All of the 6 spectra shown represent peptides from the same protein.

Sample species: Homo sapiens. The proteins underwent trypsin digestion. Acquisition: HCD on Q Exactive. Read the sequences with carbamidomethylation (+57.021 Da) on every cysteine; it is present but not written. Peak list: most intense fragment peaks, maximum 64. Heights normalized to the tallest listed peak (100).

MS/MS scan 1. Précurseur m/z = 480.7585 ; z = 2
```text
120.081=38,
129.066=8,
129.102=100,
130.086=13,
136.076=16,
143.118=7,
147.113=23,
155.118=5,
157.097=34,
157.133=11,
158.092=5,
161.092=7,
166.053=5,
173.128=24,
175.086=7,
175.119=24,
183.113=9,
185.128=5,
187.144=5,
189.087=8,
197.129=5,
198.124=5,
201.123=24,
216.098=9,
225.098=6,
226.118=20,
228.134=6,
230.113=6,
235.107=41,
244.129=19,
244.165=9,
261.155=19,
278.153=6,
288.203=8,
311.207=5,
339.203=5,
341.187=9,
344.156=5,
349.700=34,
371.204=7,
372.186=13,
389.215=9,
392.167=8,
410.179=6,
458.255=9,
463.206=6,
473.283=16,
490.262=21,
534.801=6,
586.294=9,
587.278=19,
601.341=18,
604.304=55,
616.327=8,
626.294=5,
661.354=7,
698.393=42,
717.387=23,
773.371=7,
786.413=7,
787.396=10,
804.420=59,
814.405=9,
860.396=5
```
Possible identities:
1) [+43.0058]-LSINTQNK 0.90
Explained peaks:
m/z 147.113: y1
m/z 261.155: y2
m/z 389.215: y3
m/z 490.262: y4
m/z 604.304: y5
m/z 717.387: y6
m/z 804.420: y7
m/z 157.097: b1
m/z 244.129: b2
m/z 814.405: b7
m/z 130.086: y1-NH3
m/z 371.204: y3-H2O
m/z 372.186: y3-NH3
m/z 586.294: y5-H2O
m/z 587.278: y5-NH3
m/z 786.413: y7-H2O
m/z 787.396: y7-NH3
m/z 226.118: b2-H2O
m/z 339.203: b3-H2O
m/z 129.102: a1
m/z 173.128: internal-SI-CO
m/z 183.113: internal-SI-H2O
m/z 201.123: internal-SI
m/z 216.098: internal-NT
m/z 228.134: internal-IN
m/z 230.113: internal-TQ
m/z 344.156: internal-NTQ

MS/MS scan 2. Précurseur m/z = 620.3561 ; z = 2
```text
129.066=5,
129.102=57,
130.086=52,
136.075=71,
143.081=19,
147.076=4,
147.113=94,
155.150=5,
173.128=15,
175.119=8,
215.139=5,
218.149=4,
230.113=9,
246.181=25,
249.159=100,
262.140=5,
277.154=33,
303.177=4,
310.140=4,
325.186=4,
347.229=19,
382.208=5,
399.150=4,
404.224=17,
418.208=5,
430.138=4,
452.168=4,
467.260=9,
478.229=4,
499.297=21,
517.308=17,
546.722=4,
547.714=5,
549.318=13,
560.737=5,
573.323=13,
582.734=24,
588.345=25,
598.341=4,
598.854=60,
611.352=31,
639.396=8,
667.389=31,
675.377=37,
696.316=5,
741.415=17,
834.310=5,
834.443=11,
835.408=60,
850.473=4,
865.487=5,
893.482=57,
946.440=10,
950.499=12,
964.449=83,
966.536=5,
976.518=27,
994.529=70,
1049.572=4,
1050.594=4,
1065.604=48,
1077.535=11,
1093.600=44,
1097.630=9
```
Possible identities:
1) [+43.0058]-VSIRPAPETVK 0.85
Explained peaks:
m/z 147.113: y1
m/z 246.181: y2
m/z 347.229: y3
m/z 573.323: y5
m/z 741.415: y7
m/z 1097.630: y10
m/z 549.318: y10++
m/z 143.081: b1
m/z 230.113: b2
m/z 499.297: b4
m/z 667.389: b6
m/z 893.482: b8
m/z 994.529: b9
m/z 1093.600: b10
m/z 129.102: y1-H2O
m/z 130.086: y1-NH3
m/z 325.186: b3-H2O
m/z 976.518: b9-H2O
m/z 639.396: a6
m/z 865.487: a8
m/z 966.536: a9
m/z 1065.604: a10
m/z 611.352: precursor-H2O++

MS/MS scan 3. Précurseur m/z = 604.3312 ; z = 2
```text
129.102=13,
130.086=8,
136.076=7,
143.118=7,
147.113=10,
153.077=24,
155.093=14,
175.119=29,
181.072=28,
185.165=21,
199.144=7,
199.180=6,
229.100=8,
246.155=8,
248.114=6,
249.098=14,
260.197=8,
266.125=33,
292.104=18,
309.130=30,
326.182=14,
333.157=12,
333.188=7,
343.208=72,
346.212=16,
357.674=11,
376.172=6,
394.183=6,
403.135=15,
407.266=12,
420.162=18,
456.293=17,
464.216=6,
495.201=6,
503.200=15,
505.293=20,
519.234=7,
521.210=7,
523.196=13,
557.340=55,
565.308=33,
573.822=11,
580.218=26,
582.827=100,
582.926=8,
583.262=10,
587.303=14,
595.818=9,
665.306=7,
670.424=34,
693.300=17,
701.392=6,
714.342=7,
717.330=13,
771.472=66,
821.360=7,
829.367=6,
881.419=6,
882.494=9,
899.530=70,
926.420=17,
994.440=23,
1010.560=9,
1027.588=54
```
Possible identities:
1) [+43.0058]-HQQTITIPAR 0.90
Explained peaks:
m/z 175.119: y1
m/z 246.155: y2
m/z 343.208: y3
m/z 456.293: y4
m/z 557.340: y5
m/z 670.424: y6
m/z 771.472: y7
m/z 899.530: y8
m/z 1027.588: y9
m/z 181.072: b1
m/z 309.130: b2
m/z 326.182: y3-NH3
m/z 1010.560: y9-NH3
m/z 505.293: y9-H2O++
m/z 292.104: b2-NH3
m/z 420.162: b3-NH3
m/z 521.210: b4-NH3
m/z 153.077: a1
m/z 595.818: precursor-NH3++

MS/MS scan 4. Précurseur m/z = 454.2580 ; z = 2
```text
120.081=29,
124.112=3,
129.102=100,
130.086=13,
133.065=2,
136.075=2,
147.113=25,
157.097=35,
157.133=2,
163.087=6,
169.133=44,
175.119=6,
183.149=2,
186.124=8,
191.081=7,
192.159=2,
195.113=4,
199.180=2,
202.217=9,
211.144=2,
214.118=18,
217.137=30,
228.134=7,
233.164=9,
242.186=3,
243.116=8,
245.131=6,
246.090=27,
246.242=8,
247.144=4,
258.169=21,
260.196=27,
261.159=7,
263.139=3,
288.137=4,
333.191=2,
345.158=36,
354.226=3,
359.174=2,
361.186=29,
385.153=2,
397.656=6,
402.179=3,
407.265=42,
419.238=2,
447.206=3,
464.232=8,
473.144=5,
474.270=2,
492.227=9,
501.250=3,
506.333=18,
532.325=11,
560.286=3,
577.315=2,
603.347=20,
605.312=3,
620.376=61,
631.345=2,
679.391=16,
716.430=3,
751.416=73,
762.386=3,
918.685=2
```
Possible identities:
1) [+43.0058]-LMNVFLK 0.85
Explained peaks:
m/z 147.113: y1
m/z 260.196: y2
m/z 407.265: y3
m/z 506.333: y4
m/z 620.376: y5
m/z 751.416: y6
m/z 157.097: b1
m/z 288.137: b2
m/z 402.179: b3
m/z 501.250: b4
m/z 130.086: y1-NH3
m/z 242.186: y2-H2O
m/z 603.347: y5-NH3
m/z 385.153: b3-NH3
m/z 129.102: a1
m/z 186.124: internal-NV-CO
m/z 214.118: internal-NV
m/z 233.164: internal-FL-CO
m/z 246.090: internal-MN
m/z 247.144: internal-VF
m/z 261.159: internal-FL
m/z 345.158: internal-MNV
m/z 361.186: internal-NVF
m/z 474.270: internal-NVFL
m/z 492.227: internal-MNVF
m/z 120.081: imm(F)

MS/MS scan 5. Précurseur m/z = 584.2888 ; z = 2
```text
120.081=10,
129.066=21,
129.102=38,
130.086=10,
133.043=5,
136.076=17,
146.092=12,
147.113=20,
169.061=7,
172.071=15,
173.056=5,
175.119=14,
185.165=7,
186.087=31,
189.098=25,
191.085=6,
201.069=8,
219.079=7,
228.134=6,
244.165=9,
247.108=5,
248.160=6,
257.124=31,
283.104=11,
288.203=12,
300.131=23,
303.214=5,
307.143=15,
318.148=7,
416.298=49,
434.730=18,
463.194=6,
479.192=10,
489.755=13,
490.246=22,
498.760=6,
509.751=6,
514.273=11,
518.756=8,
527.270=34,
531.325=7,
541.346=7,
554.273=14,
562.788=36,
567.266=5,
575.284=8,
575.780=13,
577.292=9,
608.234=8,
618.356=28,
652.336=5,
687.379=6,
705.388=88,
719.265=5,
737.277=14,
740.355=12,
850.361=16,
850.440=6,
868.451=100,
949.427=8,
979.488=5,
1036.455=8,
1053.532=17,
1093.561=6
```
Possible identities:
1) [+43.0058]-AGQYSSDLRK 0.85
Explained peaks:
m/z 147.113: y1
m/z 303.214: y2
m/z 416.298: y3
m/z 531.325: y4
m/z 618.356: y5
m/z 705.388: y6
m/z 868.451: y7
m/z 434.730: y7++
m/z 498.760: y8++
m/z 1053.532: y9
m/z 527.270: y9++
m/z 172.071: b2
m/z 300.131: b3
m/z 463.194: b4
m/z 129.102: y1-H2O
m/z 130.086: y1-NH3
m/z 687.379: y6-H2O
m/z 850.440: y7-H2O
m/z 979.488: y8-NH3
m/z 489.755: y8-H2O++
m/z 490.246: y8-NH3++
m/z 518.756: y9-NH3++
m/z 283.104: b3-NH3
m/z 575.284: precursor-H2O++
m/z 575.780: precursor-NH3++
m/z 186.087: internal-GQ
m/z 136.076: imm(Y)

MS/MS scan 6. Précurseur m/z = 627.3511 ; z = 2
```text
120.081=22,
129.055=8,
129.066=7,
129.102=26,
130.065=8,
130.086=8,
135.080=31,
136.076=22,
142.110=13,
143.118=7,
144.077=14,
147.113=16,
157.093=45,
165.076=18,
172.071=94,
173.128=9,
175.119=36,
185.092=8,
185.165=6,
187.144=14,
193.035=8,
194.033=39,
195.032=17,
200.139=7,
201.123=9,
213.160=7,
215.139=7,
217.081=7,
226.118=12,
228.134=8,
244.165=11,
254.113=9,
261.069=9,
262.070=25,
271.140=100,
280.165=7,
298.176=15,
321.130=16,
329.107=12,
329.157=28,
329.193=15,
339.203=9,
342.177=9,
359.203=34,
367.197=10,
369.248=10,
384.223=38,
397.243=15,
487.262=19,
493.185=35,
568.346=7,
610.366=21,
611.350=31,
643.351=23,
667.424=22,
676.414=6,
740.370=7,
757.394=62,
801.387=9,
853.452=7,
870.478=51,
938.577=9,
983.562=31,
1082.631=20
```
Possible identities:
1) [+43.0058]-QVLLNGVQPSR 0.90
Explained peaks:
m/z 175.119: y1
m/z 359.203: y3
m/z 487.262: y4
m/z 643.351: y6
m/z 757.394: y7
m/z 870.478: y8
m/z 983.562: y9
m/z 1082.631: y10
m/z 172.071: b1
m/z 271.140: b2
m/z 384.223: b3
m/z 611.350: b5
m/z 342.177: y3-NH3
m/z 740.370: y7-NH3
m/z 853.452: y8-NH3
m/z 254.113: b2-NH3
m/z 367.197: b3-NH3
m/z 144.077: a1
m/z 185.092: internal-PS
m/z 185.165: internal-VL-CO
m/z 200.139: internal-LN-CO
m/z 213.160: internal-VL
m/z 226.118: internal-QP
m/z 228.134: internal-LN

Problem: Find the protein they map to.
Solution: Complement C3 (C3, Q2UVX4, Bos taurus).